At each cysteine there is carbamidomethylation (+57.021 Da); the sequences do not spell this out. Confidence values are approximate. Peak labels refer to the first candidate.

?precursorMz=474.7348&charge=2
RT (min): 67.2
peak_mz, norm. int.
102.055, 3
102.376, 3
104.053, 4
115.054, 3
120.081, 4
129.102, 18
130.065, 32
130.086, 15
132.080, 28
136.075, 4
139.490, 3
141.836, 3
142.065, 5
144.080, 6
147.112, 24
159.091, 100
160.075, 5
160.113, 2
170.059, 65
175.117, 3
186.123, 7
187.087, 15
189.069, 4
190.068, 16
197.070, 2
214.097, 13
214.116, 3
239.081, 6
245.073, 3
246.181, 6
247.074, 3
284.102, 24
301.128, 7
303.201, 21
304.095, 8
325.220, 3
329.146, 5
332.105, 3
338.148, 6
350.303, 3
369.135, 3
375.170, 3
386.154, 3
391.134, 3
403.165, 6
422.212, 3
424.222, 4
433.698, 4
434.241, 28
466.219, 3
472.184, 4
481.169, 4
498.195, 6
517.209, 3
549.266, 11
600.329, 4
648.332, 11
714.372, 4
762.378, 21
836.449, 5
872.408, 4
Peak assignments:
147.112  y1
246.181  y2
303.201  y3
434.241  y4
549.266  y5
648.332  y6
762.378  y7
301.128  b2
129.102  y1-H2O
130.086  y1-NH3
284.102  b2-NH3
498.195  b4-NH3
466.219  parent-NH3++
186.123  int. NV-CO
189.069  int. MG
214.116  int. NV
247.074  int. DM
304.095  int. DMG
329.146  int. NVD
403.165  int. VDMG
104.053  M immonium
159.091  W immonium
Top candidate: WNVDMGVK (very strong)
PTMs: none
Elemental formula: C42H65N11O12S
Mass error: +1.6 ppm
Bond coverage: 7 of 7
Neutral mass: 947.455 Da
Stretches of unproven order: none

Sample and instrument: The digesting enzyme was trypsin. The peptide ions were fragmented by HCD; the mass spectrometer was Q Exactive.